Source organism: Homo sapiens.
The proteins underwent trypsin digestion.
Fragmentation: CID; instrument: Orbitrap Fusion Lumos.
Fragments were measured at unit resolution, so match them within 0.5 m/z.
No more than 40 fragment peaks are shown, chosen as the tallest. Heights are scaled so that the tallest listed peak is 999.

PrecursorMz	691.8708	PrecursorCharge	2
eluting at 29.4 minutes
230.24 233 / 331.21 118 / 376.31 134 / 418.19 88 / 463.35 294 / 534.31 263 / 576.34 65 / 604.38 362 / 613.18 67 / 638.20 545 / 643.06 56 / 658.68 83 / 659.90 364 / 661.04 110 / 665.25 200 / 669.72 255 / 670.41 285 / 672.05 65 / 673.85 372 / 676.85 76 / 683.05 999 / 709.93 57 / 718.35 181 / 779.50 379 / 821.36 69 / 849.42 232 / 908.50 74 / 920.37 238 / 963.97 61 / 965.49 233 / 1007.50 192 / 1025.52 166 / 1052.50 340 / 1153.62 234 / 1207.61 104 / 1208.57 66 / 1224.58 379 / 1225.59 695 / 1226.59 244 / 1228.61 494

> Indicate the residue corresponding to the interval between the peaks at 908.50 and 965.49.
Measured gap 56.99 versus residue mass 57.02: a match to glycine (G).

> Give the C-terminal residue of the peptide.
That is lysine (K).

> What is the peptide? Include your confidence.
{"(+229.16)-TSGENMASK(+229.16)": 0.99}

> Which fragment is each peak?
b1	331.21
y1	376.31
b2	418.19
y2	463.35
y3	534.31
a4	576.34
b4	604.38
y4	665.25
precursor-H2O^2	683.05
b5	718.35
y5	779.50
a6	821.36
b6	849.42
y6	908.50
b7	920.37
y7	965.49
b8	1007.50
y8	1052.50

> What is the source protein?
DNA helicase MCM9 (MCM9, Q9NXL9), residues 767 to 775.

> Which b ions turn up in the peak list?
b1, b2, b4, b5, b6, b7 and b8.